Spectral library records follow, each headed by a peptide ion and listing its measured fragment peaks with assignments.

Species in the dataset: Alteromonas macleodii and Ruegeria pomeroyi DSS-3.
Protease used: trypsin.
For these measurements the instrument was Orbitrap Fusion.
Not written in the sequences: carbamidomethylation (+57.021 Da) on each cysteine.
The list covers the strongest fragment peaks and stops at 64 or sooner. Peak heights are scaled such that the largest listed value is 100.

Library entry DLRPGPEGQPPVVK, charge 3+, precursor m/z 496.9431
155.0812/5 <PG internal>
169.0602/5
169.1331/7 <PV-CO internal>
175.1186/3
186.0870/9 <GQ internal>
195.1124/4 <PP internal>
197.1280/11 <PV internal>
199.1072/3 <PE-CO internal>
201.1229/34 <a2>
203.1021/15
227.1021/7 <PE internal>
229.1168/6 <b2>
231.0968/13
246.1805/13 <y2>
253.1651/7
266.1859/2
270.1792/14 <y5 2+>
284.1225/5 <GPE internal>
294.1805/18 <PPV internal>
296.1963/6 <PVV internal>
301.1499/3
318.6763/6 <b6 2+>
325.2046/3
353.1807/6
357.2234/5 <a3>
365.2538/6
381.1757/7 <PGPE internal>
383.1970/5 <b7 2+>
385.2183/45 <b3>
393.2485/18 <PPVV internal>
411.2599/14
411.7088/5 <b8 2+>
424.2648/7 <LRPG internal>
442.3015/25 <y4>
455.2241/10
474.2671/4
509.2832/5
511.2982/5 <a5>
521.3464/8
537.2776/6
539.2897/45 <b5>
539.3550/100 <y5>
545.3036/9
566.2551/5 <PGPEGQ internal>
594.3013/3
611.3239/5
616.3394/13
622.3602/4
630.8553/5 <y12 2+>
650.3770/7
707.4012/5 <y7-NH3>
722.3568/6
724.4337/12 <y7>
725.4458/4
737.3919/9 <a7>
763.4077/25
765.3865/24 <b7>
794.4155/4 <a8>
822.4089/14 <b8>
835.4598/4 <y8-H2O>
839.4345/4
853.4805/3 <y8>
922.4728/5 <a9>
950.4661/7 <b9>
Est. probability: 0.99

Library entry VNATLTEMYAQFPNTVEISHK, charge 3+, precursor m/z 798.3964
169.0968/12
186.0872/7 <NA internal>
186.1231/7 <a2>
187.1435/5 <TL-CO internal>
197.0912/15 <b2-NH3>
197.1280/5 <TL-H2O internal>
200.1025/11 <AQ internal>
212.1026/11 <PN internal>
214.1181/56 <b2>
215.1389/6 <TL internal>
225.0978/10 <SH internal>
231.0956/13 <TE internal>
235.1070/5 <YA internal>
266.1606/6 <y2-H2O>
267.1154/6 <MY-CO internal>
268.1649/4
269.1241/15 <NAT-H2O internal>
277.1172/8
284.1711/10 <y2>
285.1542/19 <b3>
287.1339/4 <NAT internal>
295.1098/5 <MY internal>
295.1400/5 <PNT-H2O internal>
313.1498/10 <PNT internal>
326.1708/4 <LTE-H2O internal>
341.1813/8
344.1810/4 <LTE internal>
351.1654/9
362.1370/12 <TEM internal>
363.1682/8 <YAQ internal>
368.1923/11 <b4-H2O>
369.1703/4
371.2028/23 <y3>
382.2078/8
386.2025/6 <b4>
481.2786/4 <b5-H2O>
484.2888/13 <y4>
503.7696/5 <y9-H2O 2+>
504.2665/5 <y9-H2O 2+ M+1>
512.7742/16 <y9 2+>
541.2614/9 <PNTVE internal>
586.3092/6 <y10 2+>
613.3339/17 <y5>
654.3453/5 <PNTVEI internal>
712.3975/9 <y6>
741.3752/4
813.4454/11 <y7>
842.4054/5 <b8-H2O>
843.3999/5
860.4199/10 <b8>
878.4360/6
896.4446/5
927.4884/10 <y8>
1006.5266/10 <y9-H2O>
1007.5193/11 <y9-NH3>
1024.5399/100 <y9>
1091.4985/6
1154.5887/4 <y10-NH3>
1171.6088/31 <y10>
1282.6437/12 <y11-NH3>
1299.6678/9 <y11>
1370.7041/19 <y12>
1533.7675/10 <y13>
1665.8079/4
Est. probability: 0.99